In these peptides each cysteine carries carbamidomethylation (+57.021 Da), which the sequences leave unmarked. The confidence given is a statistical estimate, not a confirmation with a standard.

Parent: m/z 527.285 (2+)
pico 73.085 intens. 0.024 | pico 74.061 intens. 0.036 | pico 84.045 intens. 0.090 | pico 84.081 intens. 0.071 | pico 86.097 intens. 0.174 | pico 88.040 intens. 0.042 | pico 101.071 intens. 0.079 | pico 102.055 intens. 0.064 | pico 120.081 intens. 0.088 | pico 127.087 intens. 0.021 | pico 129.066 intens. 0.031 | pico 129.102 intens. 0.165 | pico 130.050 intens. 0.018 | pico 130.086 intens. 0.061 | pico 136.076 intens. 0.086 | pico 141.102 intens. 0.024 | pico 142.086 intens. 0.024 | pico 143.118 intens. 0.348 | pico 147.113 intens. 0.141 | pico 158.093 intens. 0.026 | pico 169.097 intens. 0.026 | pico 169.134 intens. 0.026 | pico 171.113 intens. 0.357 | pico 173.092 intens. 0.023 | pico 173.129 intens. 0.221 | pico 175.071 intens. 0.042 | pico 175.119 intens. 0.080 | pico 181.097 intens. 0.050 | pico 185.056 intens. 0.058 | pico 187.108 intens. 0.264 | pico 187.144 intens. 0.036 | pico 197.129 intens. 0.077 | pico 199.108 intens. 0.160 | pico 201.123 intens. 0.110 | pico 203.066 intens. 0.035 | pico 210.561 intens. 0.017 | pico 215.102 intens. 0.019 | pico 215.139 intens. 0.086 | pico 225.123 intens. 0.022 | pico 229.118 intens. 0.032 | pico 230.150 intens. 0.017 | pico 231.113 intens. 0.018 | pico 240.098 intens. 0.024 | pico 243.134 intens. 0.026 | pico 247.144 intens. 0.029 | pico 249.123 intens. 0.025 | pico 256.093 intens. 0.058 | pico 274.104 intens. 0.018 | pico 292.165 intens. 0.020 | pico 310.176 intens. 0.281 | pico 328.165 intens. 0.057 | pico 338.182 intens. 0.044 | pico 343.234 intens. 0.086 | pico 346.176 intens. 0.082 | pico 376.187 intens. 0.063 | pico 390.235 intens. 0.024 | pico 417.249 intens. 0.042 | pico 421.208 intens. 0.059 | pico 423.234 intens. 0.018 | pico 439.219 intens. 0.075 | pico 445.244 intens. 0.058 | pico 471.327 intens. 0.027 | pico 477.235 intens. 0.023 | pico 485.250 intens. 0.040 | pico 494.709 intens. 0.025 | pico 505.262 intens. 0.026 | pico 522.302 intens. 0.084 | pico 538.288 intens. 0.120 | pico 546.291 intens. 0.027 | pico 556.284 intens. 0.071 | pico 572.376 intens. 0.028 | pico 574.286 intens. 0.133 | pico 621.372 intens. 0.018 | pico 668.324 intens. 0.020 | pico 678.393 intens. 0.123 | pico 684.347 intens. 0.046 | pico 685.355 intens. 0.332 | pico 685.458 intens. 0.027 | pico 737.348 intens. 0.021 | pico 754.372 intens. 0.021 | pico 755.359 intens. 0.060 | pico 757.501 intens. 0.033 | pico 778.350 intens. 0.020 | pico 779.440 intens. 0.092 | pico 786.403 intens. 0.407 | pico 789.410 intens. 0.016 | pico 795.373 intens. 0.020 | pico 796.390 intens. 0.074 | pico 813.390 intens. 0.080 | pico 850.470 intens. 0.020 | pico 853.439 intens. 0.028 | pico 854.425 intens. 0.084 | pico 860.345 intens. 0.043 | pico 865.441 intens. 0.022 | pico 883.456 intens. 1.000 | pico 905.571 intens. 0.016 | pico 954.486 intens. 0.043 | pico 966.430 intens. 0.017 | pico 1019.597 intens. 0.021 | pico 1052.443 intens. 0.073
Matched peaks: [(147.113, "y1 +K"), (310.176, "y2 +Y"), (439.219, "y3 +E"), (538.288, "y4 +V"), (685.355, "y5 +F"), (786.403, "y6 +T"), (883.456, "y7 +P"), (954.486, "y8 +A"), (171.113, "b2 +VA"), (129.102, "y1-H2O"), (130.086, "y1-NH3"), (292.165, "y2-H2O"), (421.208, "y3-H2O"), (668.324, "y5-NH3"), (865.441, "y7-H2O"), (143.118, "a2"), (141.102, "int(AP-CO)"), (169.097, "int(AP)"), (181.097, "int(PT-H2O)"), (199.108, "int(PT)"), (201.123, "int(VE-CO)"), (229.118, "int(VE)"), (231.113, "int(TF-H2O)"), (247.144, "int(FV)"), (249.123, "int(TF)"), (328.165, "int(PTF-H2O)"), (346.176, "int(PTF)"), (376.187, "int(FVE)"), (445.244, "int(PTFV)"), (477.235, "int(TFVE)"), (574.286, "int(PTFVE)"), (737.348, "int(PTFVEY)"), (74.061, "imm. T"), (84.045, "imm. E-H2O"), (84.081, "imm. K-NH3"), (102.055, "imm. E"), (120.081, "imm. F"), (136.076, "imm. Y")]
ID: VAPTFVEYK (confidence 0.99)
Mods: none
Formula: C51H76N10O14
Monoisotopic mass: 1052.5542 Da
Bond coverage: 8 of 8
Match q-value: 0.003
Species: Nitrososphaera viennensis
Neutral mass: 1052.555 Da
Peptide ends: one end was not made by the enzyme
Order taken from the database: none

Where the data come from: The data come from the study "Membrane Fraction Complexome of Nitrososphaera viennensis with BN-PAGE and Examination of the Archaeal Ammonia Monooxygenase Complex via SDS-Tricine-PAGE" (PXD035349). Species of origin: Nitrososphaera viennensis EN76. Recorded for this sample: strain: EN76; material: membrane fraction; medium: freshwater medium with ammonium chloride and pyruvate; setting: continuous bioreactor culture; extract: n-dodecyl-beta-D-maltoside solubilised membrane proteins, gel bands. Digested with trypsin. Instrument of acquisition: Q Exactive HF. Note that fragments of known charge are reported as if singly charged.